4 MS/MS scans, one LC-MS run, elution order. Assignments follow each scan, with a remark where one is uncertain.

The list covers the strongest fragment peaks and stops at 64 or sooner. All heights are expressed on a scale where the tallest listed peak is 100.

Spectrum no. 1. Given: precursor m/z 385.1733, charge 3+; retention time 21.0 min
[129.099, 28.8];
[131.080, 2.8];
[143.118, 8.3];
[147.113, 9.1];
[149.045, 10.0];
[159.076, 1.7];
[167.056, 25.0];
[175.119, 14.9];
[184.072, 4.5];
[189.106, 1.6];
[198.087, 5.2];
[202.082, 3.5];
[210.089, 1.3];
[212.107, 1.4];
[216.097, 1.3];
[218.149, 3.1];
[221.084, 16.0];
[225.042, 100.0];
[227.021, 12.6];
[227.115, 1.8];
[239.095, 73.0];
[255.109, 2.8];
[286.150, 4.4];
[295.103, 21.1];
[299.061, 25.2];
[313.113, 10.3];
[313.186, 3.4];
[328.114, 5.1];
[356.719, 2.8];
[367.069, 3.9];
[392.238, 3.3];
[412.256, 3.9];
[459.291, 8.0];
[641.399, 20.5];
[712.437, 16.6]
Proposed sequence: unknown
Neutral mass: 1152.498 Da

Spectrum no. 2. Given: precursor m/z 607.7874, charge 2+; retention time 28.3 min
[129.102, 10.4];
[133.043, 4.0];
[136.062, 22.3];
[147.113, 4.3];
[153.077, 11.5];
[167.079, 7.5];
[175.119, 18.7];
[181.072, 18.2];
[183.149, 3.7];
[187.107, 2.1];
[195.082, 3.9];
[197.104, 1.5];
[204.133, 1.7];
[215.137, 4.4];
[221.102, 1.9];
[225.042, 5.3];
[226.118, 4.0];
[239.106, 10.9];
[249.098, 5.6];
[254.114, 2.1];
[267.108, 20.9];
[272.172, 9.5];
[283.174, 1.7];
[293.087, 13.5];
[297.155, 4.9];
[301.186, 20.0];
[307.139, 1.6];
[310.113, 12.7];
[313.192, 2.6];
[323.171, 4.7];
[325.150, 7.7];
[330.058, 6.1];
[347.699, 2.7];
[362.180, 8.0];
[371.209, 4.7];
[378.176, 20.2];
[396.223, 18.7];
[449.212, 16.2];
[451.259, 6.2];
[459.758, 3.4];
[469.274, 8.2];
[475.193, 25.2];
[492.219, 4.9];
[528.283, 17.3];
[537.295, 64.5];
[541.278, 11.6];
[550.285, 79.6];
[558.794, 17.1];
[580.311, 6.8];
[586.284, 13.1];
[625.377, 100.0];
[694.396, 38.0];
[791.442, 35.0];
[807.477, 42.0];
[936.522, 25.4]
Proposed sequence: no peptide assigned
Neutral mass: 1213.560 Da

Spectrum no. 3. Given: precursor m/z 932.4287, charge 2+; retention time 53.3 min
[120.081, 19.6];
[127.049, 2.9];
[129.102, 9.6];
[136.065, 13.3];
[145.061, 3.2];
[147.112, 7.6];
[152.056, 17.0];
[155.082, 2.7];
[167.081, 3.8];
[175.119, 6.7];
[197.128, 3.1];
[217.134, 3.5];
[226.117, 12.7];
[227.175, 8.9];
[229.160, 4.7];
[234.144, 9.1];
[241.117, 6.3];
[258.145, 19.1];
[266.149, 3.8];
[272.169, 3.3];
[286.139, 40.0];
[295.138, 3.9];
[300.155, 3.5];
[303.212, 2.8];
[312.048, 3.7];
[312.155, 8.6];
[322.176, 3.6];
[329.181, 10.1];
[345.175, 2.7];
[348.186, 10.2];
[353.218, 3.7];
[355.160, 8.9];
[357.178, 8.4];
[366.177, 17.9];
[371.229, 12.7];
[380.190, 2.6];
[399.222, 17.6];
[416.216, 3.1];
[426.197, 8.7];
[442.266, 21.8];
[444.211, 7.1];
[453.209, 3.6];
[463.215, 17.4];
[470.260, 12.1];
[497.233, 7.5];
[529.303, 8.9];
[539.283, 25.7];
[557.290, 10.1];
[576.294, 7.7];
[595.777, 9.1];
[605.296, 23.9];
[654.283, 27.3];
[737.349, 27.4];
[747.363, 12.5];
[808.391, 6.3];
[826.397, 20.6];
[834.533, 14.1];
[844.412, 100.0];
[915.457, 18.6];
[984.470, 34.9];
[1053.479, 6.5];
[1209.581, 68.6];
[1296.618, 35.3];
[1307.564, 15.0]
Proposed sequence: NGILASPQS(+79.97)APGNLDNSK via the M+1 peak, probability 90%
Cleavages seen: 9 of 17
Neutral mass: 1862.843 Da (M+1 peak)
Order taken from the database: N1-S6, P7-S9, G12-N13
Peaks accounted for:
| m/z | ion |
|---|---|
| 147.112 | y1 |
| 234.144 | y2 |
| 348.186 | y3 |
| 463.215 | y4 |
| 576.294 | y5 |
| 747.363 | y7 |
| 844.412 | y8 |
| 915.457 | y9 |
| 1307.564 | y12 |
| 654.283 | y12(2+) |
| 129.102 | y1-18 |
| 826.397 | y8-18 |
| 984.470 | y10-98 |
| 1209.581 | y12-98 |
| 605.296 | y12-98(2+) |
| 1296.618 | y13-98 |
| 539.283 | b6-17 |
| 155.082 | int. PG |
| 226.117 | int. PQ |
| 227.175 | int. IL |
| 497.233 | int. PGNLD |

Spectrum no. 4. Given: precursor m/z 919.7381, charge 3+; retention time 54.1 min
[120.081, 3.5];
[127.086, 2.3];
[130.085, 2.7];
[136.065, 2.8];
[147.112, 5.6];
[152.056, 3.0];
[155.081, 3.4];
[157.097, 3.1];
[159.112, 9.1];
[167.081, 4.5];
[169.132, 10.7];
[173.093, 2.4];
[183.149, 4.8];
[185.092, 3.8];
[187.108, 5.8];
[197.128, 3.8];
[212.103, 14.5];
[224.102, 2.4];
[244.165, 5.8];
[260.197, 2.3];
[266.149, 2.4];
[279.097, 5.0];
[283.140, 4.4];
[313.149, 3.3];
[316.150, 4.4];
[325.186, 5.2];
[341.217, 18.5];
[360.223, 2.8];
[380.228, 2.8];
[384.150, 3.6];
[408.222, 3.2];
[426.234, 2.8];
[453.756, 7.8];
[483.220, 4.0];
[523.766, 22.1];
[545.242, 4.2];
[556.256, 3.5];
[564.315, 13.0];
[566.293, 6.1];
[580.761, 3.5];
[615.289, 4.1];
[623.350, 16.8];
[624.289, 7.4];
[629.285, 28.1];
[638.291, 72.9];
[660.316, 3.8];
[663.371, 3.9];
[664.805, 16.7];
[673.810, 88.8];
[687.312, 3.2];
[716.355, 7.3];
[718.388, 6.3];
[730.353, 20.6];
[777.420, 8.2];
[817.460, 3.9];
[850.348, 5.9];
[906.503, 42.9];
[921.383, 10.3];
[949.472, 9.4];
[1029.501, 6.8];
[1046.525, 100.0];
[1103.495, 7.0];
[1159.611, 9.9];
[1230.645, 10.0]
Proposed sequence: unassigned
Neutral mass: 2756.192 Da

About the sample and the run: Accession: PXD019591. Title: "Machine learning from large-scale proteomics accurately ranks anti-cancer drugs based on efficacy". Sample source (organism): Homo sapiens. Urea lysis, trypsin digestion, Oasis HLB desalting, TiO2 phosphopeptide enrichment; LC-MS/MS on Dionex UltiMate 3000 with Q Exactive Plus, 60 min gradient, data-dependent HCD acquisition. Conditions of this sample: material: cancer cell line. Proteolytic enzyme: trypsin. Instrument = Q Exactive Plus.